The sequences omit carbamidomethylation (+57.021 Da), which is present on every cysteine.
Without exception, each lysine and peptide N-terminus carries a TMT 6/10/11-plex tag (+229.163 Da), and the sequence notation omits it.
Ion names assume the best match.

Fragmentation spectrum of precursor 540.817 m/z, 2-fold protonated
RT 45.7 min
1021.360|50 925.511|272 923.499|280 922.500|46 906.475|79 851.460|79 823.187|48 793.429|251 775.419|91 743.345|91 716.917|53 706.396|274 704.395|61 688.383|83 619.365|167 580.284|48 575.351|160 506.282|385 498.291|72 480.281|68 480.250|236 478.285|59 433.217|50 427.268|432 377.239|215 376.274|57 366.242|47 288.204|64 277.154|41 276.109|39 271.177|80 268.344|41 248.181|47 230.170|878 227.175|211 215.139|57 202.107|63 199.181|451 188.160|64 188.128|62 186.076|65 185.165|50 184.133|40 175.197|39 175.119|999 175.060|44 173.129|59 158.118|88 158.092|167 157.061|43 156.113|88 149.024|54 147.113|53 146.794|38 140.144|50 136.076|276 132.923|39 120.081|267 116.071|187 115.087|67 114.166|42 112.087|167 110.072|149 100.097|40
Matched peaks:
- 175.119: y1
- 288.204: y2
- 575.351: y5
- 704.395: y6
- 377.239: b1
- 506.282: b2
- 619.365: b3
- 706.396: b4
- 793.429: b5
- 158.092: y1-NH3
- 271.177: y2-NH3
- 688.383: b4-H2O
- 775.419: b5-H2O
- 478.285: a2
- 112.087: Imm-R-NH3
- 120.081: Imm-F
- 230.170: cleaved tag
Interpretation: FELSSLR [0.99]
Theoretical neutral mass: 1079.6178 Da; Share of listed intensity explained: 49%; Protein match: Titin (Ttn, A2ASS6); Position in protein: 33924-33930; Neutral mass: 1079.619 Da; Stretches of unproven order: none

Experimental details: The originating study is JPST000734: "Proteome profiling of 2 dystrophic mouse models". Organism: Mus musculus. Proteolysis: trypsin. The instrument was Q Exactive, and the fragmentation method was HCD.